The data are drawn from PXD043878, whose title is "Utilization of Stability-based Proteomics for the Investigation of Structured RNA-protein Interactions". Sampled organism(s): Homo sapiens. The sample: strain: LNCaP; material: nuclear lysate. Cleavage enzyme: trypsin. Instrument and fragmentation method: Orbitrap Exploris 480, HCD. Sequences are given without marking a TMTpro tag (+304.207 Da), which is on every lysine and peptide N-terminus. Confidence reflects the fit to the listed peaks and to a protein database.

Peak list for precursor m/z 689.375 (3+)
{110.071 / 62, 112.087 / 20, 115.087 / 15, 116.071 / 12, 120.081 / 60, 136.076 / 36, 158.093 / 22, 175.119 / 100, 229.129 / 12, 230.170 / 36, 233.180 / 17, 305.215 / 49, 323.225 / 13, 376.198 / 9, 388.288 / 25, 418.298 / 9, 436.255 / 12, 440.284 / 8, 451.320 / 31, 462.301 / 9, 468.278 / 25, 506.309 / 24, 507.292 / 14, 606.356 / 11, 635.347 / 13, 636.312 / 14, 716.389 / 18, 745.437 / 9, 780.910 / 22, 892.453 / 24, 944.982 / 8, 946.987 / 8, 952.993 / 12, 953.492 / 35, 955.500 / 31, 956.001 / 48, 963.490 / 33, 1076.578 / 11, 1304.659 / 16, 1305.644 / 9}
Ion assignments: 112.087 (imm. R-NH3) | 120.081 (imm. F) | 158.093 (y1-NH3) | 175.119 (y1) | 229.129 (y2-NH3) | 305.215 (intact tag) | 376.198 (y3-NH3) | 436.255 (b1) | 506.309 (y4) | 507.292 (b2) | 606.356 (b3) | 635.347 (y5) | 716.389 (b11 2+) | 745.437 (b4-NH3) | 780.910 (b12 2+) | 892.453 (y8) | 963.490 (y9) | 1076.578 (y10) | 1304.659 (y12)
Candidate: MAVRNNLAGAEELFAR (prob. 0.99)
Mods: only the fixed ones
Chemical formula: C83[13C]7H149N25[15N]2O26S
Theoretical neutral mass: 2065.1063 Da
Intensity explained: 51%
Bonds covered: 10 of 15
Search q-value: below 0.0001
Source protein: Clathrin heavy chain 1 (CLTC, Q00610)
Organism: Homo sapiens